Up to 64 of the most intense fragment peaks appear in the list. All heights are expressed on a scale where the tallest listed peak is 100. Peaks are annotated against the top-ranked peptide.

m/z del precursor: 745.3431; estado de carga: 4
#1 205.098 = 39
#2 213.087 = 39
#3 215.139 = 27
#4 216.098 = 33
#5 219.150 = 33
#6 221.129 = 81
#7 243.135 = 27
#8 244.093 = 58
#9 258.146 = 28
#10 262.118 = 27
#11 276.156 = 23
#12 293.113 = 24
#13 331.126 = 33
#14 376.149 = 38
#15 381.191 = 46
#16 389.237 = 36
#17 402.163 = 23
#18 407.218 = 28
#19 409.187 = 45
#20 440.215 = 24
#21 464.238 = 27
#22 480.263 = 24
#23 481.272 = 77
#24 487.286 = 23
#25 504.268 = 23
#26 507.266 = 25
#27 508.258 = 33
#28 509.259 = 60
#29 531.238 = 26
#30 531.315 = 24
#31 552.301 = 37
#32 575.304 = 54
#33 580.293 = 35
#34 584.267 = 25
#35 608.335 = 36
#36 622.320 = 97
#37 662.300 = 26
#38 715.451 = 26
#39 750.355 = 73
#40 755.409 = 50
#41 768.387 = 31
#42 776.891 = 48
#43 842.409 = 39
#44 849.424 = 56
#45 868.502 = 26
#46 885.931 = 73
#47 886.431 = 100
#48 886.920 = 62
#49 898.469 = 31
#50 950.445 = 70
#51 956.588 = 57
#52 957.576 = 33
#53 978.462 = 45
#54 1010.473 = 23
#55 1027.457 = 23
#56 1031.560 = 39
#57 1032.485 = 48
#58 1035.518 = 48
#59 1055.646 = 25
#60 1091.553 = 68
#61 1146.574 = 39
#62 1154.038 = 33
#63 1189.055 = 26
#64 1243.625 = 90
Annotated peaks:
m/z 886.431: y15^2 isotope
m/z 885.931: y15^2
m/z 950.445: y16^2
m/z 509.259: y9-18^2
m/z 575.304: y5
m/z 776.891: y13^2
m/z 1035.518: y9
m/z 842.409: y14^2
m/z 389.237: y3
m/z 331.126: TND internal
m/z 768.387: y13-17^2
m/z 898.469: y8
m/z 258.146: y2-18
m/z 531.238: b5
m/z 1189.055: y20^2
m/z 584.267: b6-18
m/z 276.156: y2
m/z 504.268: y4
m/z 402.163: TNDA internal
Candidate peptides:
1. SLTNDAADQYESMEQFIHSHVADIEK	90%
Modified residues: none; Chemical formula: C127H192N34O47S; Calculated monoisotopic mass: 2977.3400 Da; Share of listed intensity explained: 30%; Bond coverage: 12 of 25; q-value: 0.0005; Neutral mass: 2977.343 Da; Cleavage: one end was not made by the enzyme

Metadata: Proteolysis: trypsin. Note that fragmentation was by HCD.